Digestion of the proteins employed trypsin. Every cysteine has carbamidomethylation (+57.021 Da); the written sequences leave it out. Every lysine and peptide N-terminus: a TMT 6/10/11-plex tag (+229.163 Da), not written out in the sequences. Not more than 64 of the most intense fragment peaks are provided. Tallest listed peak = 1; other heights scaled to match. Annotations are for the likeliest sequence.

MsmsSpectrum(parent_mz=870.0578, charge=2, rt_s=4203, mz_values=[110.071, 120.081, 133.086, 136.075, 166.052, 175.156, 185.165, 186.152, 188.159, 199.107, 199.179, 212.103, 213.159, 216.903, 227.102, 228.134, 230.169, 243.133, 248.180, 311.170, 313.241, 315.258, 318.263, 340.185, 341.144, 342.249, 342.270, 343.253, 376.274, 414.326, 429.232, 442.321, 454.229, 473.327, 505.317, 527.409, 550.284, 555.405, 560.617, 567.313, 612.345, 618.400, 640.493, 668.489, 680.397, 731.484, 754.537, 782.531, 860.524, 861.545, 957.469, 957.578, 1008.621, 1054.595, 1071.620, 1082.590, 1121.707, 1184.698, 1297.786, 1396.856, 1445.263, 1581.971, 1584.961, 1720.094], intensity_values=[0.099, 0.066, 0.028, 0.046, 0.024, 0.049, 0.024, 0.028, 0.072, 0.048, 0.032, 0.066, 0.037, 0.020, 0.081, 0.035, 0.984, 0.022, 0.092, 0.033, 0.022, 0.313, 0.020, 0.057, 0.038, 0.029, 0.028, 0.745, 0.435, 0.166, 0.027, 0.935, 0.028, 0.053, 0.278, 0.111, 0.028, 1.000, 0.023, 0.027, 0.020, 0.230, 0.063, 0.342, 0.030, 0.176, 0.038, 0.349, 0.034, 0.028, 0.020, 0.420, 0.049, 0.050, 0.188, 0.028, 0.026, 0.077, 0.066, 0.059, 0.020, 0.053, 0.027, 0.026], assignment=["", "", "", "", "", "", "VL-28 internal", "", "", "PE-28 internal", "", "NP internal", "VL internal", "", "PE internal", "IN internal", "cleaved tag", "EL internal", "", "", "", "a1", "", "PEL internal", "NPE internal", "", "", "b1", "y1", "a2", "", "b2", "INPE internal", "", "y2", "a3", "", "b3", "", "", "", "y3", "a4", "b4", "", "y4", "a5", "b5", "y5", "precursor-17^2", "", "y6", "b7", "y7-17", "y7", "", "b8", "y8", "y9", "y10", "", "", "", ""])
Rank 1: LVLINPELLEK
Estimated confidence: 99%
Theoretical neutral mass: 1738.1010 Da
Share of listed intensity explained: 88%
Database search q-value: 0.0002
Precursor neutral mass: 1738.101 Da